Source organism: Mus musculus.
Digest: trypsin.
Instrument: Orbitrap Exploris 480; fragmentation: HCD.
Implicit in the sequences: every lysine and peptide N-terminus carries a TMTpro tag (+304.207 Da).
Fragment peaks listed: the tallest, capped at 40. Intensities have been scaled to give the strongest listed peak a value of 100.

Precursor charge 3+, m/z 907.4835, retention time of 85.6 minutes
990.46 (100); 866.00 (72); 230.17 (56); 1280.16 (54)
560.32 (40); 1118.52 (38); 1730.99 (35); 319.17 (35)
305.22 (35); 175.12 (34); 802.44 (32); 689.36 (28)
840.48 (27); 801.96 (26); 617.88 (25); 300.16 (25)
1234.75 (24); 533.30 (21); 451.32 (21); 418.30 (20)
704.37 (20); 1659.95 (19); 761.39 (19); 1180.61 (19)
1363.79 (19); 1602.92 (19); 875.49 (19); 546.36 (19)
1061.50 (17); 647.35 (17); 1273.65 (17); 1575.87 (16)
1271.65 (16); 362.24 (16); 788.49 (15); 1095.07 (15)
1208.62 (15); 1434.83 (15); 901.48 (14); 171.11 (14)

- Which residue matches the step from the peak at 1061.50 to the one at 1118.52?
  They sit 57.02 apart, and that matches glycine (G) (residue mass 57.02).

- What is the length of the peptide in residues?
  Length: 25 residues.

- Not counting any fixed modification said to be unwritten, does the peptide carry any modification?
  No, none.

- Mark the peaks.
  175.12: y1+ +R
319.17: y3+ +GS
560.32: y5+ +QL
689.36: y6+ +E
802.44: y7+ +L
1234.75: y8+ +K
617.88: y8++
1363.79: y9+ +E
1434.83: y10+ +A
1602.92: y12+ +PA
801.96: y12++
1659.95: y13+ +G
1730.99: y14+ +A
866.00: y14++
362.24: b1+ +G
533.30: b4+ +GGG
647.35: b6+ +GG
704.37: b7+ +G
761.39: b8+ +G
990.46: b11+ +GGD
1061.50: b12+ +A
1118.52: b13+ +G
901.48: prec-H2O+++
171.11: internal LG
305.22: tag ion

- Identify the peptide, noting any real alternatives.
  GGGGGGGGGGDAGPAAEKLEQLGSR
Probability: 99%

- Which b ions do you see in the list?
  b1, b4, b6, b7, b8, b11, b12 and b13.

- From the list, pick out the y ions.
  y1, y3, y5, y6, y7, y8, y9, y10, y12, y13 and y14.

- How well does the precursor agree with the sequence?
  m/z calculated: 907.4784. Resulting error: +5.6 ppm.